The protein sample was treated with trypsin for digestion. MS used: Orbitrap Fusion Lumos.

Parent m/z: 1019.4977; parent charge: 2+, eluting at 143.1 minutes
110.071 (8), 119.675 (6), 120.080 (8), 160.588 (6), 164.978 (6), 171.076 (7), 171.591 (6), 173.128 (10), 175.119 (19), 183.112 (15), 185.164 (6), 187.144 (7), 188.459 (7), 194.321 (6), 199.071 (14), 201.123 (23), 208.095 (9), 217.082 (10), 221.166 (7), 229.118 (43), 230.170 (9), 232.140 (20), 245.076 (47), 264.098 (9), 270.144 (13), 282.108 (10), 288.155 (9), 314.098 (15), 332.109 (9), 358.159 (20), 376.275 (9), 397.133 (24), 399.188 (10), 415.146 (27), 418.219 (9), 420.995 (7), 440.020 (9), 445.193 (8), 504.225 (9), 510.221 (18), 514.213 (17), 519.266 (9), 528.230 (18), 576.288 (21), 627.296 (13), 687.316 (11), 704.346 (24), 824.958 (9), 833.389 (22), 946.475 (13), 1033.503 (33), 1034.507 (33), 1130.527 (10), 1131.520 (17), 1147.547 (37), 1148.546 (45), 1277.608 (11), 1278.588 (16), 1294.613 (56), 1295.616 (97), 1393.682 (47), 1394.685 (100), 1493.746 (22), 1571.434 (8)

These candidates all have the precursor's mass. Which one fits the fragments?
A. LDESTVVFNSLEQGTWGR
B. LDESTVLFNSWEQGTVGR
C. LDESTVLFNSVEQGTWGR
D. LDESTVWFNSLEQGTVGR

Selected: A, LDESTVVFNSLEQGTWGR. The counts of b and y ions that match are 15 for A, 6 for B, 11 for C and 6 for D.

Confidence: very high
Assigned peaks:
* 175.119 = y1
* 232.140 = y2
* 418.219 = y3
* 519.266 = y4
* 576.288 = y5
* 704.346 = y6
* 833.389 = y7
* 946.475 = y8
* 1033.503 = y9
* 1147.547 = y10
* 1294.613 = y11
* 1393.682 = y12
* 229.118 = b2
* 358.159 = b3
* 445.193 = b4
* 687.316 = y6-NH3
* 1130.527 = y10-NH3
* 528.230 = b5-H2O
* 627.296 = b6-H2O
* 201.123 = a2
* 270.144 = int. STV-H2O
* 288.155 = int. STV
* 314.098 = int. DES-H2O
* 332.109 = int. DES
* 120.080 = Imm-F
* 1034.507 = y9 iso1
* 1148.546 = y10 iso1